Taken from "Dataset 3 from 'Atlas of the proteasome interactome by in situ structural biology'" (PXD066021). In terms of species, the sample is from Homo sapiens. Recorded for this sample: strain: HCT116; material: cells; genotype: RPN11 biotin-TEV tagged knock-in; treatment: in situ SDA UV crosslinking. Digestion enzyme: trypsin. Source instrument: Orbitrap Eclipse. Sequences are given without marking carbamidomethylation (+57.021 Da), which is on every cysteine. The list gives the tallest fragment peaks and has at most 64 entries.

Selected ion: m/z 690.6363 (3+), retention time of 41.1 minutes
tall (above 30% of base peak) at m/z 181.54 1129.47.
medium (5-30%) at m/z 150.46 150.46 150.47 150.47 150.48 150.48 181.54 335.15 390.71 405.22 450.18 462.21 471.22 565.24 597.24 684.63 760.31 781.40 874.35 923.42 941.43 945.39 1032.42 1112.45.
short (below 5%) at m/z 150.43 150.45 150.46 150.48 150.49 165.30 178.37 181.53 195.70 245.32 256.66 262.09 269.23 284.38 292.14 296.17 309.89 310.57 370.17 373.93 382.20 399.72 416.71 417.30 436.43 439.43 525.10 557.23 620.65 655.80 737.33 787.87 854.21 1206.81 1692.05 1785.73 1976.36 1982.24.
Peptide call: GPHIFQTCPSANYFDCR
Reliability: 99%
Molecular formula: C90H128N26O27S2
Calculated monoisotopic mass: 2068.8884 Da
Precursor error: -0.6 ppm
Explained intensity: 48%
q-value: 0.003
Protein match: Proteasome subunit alpha type-1 (PSMA1, P25786)
Organism: Homo sapiens
Measured neutral mass: 2068.887 Da
Peptide ends: one end was not made by the enzyme
Residues the ladder does not order: G1-H3, F5-T7, C16-R17
What each peak is:
262.09 → TC internal
292.14 → b3
335.15 → y2
370.17 → PSAN internal
382.20 → b7-H2O 2+
405.22 → b4
450.18 → y3
462.21 → b8-H2O 2+
471.22 → b8 2+
565.24 → y9 2+
597.24 → y4
655.80 → b12 2+
684.63 → precursor-H2O 3+
737.33 → b13 2+
760.31 → y5
781.40 → b7
874.35 → y6
923.42 → b8-H2O
941.43 → b8
945.39 → y7
1032.42 → y8
1112.45 → y9-NH3
1129.47 → y9